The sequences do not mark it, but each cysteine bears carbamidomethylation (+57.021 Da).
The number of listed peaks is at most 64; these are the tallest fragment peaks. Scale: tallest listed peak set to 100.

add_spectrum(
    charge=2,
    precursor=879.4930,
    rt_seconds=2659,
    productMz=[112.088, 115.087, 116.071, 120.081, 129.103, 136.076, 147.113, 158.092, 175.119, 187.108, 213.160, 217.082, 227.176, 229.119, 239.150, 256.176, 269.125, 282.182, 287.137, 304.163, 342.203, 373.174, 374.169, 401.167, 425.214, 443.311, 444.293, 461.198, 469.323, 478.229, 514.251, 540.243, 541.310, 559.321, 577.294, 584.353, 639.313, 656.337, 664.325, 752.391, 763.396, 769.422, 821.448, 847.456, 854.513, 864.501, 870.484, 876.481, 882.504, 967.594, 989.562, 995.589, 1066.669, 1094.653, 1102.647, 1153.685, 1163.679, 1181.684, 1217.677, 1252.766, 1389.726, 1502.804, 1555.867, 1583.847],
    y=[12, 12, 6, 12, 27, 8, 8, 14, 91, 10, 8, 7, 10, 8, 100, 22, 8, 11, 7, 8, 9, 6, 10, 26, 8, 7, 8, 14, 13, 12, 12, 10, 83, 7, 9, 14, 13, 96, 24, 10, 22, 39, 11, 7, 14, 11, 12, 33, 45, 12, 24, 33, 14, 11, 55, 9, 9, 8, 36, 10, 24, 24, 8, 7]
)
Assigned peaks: 239.15 b2-NH3 | 656.34 b6 | 175.12 y1 | 541.31 b5 | 1102.65 y10 | 882.50 b8 | 769.42 b7 | 1217.68 y11 | 995.59 b9 | 876.48 y8 | 401.17 int. IGDD | 664.33 y6 | 989.56 y9 | 1389.73 y13 | 1502.80 y14 | 763.40 y7 | 256.18 b2 | 158.09 y1-NH3 | 854.51 a8 | 461.20 y4-NH3 | 1066.67 a10 | 639.31 b6-NH3 | 967.59 a9 | 478.23 y4 | 870.48 precursor-H2O^2 | 112.09 R-NH3 immonium | 864.50 b8-H2O | 821.45 y15-NH3^2 | 1094.65 b10 | 752.39 b7-NH3 | 227.18 int. LI | 374.17 y3-NH3 | 187.11 int. VS | 577.29 y5 | 342.20 int. DLI | 1163.68 b11-H2O | 1555.87 a15 | 1181.68 b11 | 229.12 int. DL | 304.16 y2 | 213.16 int. LV | 1583.85 b15 | 287.14 y2-NH3 | 217.08 int. SE
Best candidate: VRIGDDLILVSVSSER
P(correct): 0.99
Theoretical neutral mass: 1756.9683 Da | Intensity explained: 84% | Residues whose order the peaks leave open: V1-R2, G4-D5

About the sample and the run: Experimental condition: run type: standard. Fragmentation was done with HCD. These are synthetic peptides, not a digest.